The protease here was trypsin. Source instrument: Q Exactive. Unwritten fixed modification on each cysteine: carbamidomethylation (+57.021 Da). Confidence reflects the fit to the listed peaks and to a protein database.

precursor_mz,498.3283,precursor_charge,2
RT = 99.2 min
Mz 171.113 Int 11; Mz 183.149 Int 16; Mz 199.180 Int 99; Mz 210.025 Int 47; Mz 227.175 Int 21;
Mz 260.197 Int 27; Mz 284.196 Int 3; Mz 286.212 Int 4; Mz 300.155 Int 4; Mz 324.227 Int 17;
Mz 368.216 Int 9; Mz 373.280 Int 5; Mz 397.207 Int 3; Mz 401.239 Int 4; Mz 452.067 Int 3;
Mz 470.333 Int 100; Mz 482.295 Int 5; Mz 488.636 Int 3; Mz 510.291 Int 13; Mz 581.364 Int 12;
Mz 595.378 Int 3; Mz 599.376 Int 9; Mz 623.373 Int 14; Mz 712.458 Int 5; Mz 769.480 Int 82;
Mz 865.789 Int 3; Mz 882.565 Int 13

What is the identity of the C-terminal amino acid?
K, lysine.

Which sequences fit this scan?
1) LLGLEPLLK (prob. 99%)

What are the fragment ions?
| m/z | ion |
|---|---|
| 171.113 | internal-LG |
| 199.180 | a2 |
| 227.175 | b2 |
| 260.197 | y2 |
| 284.196 | b3 |
| 300.155 | internal-GLE |
| 324.227 | internal-PLL |
| 373.280 | y3 |
| 397.207 | internal-GLEP |
| 470.333 | y4 |
| 581.364 | y5-H2O |
| 595.378 | a6 |
| 599.376 | y5 |
| 623.373 | b6 |
| 712.458 | y6 |
| 769.480 | y7 |
| 882.565 | y8 |